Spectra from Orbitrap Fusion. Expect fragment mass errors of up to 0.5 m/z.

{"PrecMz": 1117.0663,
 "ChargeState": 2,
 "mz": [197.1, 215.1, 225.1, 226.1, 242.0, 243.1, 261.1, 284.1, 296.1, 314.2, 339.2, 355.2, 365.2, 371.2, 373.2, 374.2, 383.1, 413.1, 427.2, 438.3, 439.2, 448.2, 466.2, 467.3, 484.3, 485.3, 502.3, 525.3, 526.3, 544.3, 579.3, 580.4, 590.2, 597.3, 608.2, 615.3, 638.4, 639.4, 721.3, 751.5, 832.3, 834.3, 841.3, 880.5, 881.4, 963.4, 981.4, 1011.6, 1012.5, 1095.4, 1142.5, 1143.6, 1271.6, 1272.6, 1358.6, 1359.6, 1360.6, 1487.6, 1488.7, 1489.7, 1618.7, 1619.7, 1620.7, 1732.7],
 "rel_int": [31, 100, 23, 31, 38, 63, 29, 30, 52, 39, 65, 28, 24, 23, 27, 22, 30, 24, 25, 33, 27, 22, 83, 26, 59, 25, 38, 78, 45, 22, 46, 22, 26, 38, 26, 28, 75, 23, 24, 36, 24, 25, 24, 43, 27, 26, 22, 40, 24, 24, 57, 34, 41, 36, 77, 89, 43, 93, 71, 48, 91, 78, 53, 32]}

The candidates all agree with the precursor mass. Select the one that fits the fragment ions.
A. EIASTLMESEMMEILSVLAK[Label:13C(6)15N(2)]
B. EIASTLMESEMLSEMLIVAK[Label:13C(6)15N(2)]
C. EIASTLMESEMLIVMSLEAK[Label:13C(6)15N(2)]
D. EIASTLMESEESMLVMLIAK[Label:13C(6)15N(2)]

EIASTLMESEMMEILSVLAK[Label:13C(6)15N(2)], candidate A.

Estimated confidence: 0.99
Peak assignments: y2 226.1, y3 339.2, y4 438.3, y5 525.3, y6 638.4, y7 751.5, y8 880.5, y9 1011.6, y10 1142.5, y11 1271.6, y12 1358.6, y13 1487.6, y14 1618.7, b2 243.1, b3 314.2, b5 502.3, b6 615.3, b2-H2O 225.1, b3-H2O 296.1, b4-H2O 383.1, b5-H2O 484.3, b6-H2O 597.3, a2 215.1, a4 373.2, b5-H2O iso1 485.3, y6 iso1 639.4, y8 iso1 881.4, y9 iso1 1012.5, y10 iso1 1143.6, y11 iso1 1272.6, y13 iso1 1488.7, y14 iso1 1619.7